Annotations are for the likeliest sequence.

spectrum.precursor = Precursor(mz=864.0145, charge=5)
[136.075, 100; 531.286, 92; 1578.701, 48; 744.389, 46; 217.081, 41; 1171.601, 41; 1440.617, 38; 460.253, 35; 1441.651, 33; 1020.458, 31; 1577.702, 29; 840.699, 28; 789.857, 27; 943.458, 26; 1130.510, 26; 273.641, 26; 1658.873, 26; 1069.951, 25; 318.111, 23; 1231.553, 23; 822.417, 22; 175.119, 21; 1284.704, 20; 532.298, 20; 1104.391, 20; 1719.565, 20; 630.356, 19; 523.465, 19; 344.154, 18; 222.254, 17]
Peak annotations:
mz,ion
175.119,y_1
460.253,y_4
531.286,y_5
630.356,y_6
744.389,y_7
1440.617,y_13
1577.702,y_14
943.458,b_9
1171.601,b_11
344.154,y_3-NH3
217.081,int(ES)
318.111,int(MAD)
136.075,imm Y
1578.701,y_14 M+1
Likeliest peptide: LESEQVTGVLDLILSEMADAYAAGYVHADMSEYNVAVGER
Posterior probability: 0.60
Alternatives: none of these (0.40)

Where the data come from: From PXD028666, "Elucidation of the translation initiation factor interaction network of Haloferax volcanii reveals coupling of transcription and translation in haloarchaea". The sample comes from Haloferax volcanii. Sample details: material: cytoplasmic extract, nickel affinity eluate; extract: His6-tag co-affinity isolation, tryptic digest. Peptides were produced with trypsin as the protease. MS2 spectra: HCD, acquired on LTQ Orbitrap Velos.